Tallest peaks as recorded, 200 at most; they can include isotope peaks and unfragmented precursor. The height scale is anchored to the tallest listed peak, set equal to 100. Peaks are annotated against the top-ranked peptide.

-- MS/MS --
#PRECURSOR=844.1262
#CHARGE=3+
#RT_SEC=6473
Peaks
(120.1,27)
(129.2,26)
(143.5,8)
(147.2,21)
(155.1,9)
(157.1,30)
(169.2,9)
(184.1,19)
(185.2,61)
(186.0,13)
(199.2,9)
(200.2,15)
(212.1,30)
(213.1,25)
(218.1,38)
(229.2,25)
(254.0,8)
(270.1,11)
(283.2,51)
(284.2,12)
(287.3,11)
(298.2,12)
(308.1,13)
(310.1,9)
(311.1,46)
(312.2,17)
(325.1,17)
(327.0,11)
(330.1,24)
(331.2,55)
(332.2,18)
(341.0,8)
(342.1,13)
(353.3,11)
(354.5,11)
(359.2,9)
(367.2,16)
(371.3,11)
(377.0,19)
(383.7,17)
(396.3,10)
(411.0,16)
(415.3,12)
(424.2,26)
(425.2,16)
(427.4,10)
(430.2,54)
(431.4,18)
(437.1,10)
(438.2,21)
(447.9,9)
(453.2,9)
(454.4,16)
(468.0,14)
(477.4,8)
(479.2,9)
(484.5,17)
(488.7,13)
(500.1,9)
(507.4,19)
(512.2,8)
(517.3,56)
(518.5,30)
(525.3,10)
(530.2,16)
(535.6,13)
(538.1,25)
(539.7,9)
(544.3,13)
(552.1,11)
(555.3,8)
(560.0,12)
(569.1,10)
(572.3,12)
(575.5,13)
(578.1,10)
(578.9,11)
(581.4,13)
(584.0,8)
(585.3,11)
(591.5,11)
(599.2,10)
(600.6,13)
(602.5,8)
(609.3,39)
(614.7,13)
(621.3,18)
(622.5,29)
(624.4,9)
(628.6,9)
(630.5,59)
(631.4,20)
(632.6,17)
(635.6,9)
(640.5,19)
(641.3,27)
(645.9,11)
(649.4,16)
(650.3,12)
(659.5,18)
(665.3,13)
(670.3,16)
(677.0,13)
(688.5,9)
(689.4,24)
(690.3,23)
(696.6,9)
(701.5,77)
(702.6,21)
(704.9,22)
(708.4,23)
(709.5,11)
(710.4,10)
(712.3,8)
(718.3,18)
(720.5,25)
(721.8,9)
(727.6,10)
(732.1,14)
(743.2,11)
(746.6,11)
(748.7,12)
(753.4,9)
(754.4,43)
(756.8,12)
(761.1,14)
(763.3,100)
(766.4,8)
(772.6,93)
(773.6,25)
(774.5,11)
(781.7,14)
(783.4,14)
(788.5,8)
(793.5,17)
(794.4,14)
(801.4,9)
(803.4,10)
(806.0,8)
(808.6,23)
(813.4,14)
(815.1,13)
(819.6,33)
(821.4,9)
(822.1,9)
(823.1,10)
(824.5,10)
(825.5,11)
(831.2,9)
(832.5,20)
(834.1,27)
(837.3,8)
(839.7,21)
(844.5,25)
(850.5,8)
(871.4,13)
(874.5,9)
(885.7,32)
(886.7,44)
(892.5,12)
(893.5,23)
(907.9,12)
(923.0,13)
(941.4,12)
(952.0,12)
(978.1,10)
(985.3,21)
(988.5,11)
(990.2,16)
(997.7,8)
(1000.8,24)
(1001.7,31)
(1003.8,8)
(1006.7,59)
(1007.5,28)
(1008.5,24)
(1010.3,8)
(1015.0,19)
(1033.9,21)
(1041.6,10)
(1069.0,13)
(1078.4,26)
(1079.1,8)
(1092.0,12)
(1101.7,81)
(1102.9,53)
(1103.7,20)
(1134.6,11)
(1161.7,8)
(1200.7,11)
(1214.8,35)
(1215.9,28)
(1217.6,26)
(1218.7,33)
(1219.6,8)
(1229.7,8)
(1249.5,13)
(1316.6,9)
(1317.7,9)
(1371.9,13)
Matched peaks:
F immonium	120.1
y1	147.2
a2	157.1
b2	185.2
y2	218.1
y3	331.2
y4	430.2
y4 isotope	431.4
y5	517.3
b12(2+)	609.3
b5	621.3
y6	630.5
y6 isotope	631.4
y7	701.5
y7 isotope	702.6
b6	708.4
b6 isotope	709.5
y16(2+)	763.3
y8	772.6
y8 isotope	773.6
b7	821.4
y9	885.7
b8	892.5
b9	1006.7
b9 isotope	1007.5
y11	1101.7
y11 isotope	1102.9
y12	1214.8
y12 isotope	1215.9
b12	1217.6
b13	1316.6
b13 isotope	1317.7
Best match: AIFC(+57.02)ESIANPGGVITDIAALSVIAK
Confidence: 99%
Modified residues: carbamidomethylation on C4
Calculated mass: 2529.3513 Da
Error: +2.2 ppm
Matched intensity: 33%
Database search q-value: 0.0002
Species: Methylorubrum extorquens
Neutral mass: 2529.357 Da
Residues whose order the peaks leave open: A1-I2, F3-E5, P10-G12, T15-D16

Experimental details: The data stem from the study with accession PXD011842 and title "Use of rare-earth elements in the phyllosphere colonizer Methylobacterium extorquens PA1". Origin (species): Methylorubrum extorquens PA1. Digestion enzyme: trypsin. Fragmentation: HCD; instrument: Orbitrap Fusion. Low-resolution MS/MS; allow 0.5 m/z on fragment masses.